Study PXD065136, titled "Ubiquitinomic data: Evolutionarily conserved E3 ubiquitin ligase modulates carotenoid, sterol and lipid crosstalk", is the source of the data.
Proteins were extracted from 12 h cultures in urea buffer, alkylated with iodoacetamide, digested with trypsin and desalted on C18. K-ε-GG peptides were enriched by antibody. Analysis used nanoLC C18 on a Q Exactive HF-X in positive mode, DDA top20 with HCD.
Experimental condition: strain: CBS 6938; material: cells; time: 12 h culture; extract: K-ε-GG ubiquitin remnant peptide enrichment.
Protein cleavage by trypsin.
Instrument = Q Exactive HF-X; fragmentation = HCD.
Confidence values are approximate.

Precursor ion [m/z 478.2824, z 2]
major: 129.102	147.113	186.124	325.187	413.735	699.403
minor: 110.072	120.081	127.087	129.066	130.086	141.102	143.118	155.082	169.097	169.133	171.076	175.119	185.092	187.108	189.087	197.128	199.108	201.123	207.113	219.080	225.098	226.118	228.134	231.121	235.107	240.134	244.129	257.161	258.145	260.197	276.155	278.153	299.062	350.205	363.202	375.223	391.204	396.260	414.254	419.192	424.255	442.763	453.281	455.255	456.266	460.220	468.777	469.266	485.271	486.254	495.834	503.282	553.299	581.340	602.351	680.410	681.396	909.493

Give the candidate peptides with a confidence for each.
AGKPVQVEK (near certain)

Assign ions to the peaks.
b2 at 129.07, y1-H2O at 129.10, y1-NH3 at 130.09, y1 at 147.11, b4-NH3++ at 169.10, b3-NH3 at 240.13, b3 at 257.16, y2-H2O at 258.15, y2 at 276.16, int PVQ at 325.19, y6++ at 350.21, y3 at 375.22, y7++ at 414.25, int PVQV at 424.26, y8++ at 442.76, b5 at 453.28, y4-H2O at 485.27, y4-NH3 at 486.25, y4 at 503.28, int PVQVE at 553.30, b6 at 581.34, y5 at 602.35, b7 at 680.41, y6-H2O at 681.40, y6 at 699.40

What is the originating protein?
ATP-citrate synthase (ACL1, A0A0K0NLA0), residues 104 to 112; it is shared, with other genes numbering 1.

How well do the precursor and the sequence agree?
+0.4 ppm, based on a calculated m/z of 478.2822.

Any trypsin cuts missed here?
No, none.

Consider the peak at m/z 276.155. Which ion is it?
Ion: y2. m/z: 276.155. Corresponds to the last 2 residues (EK), charge 1+.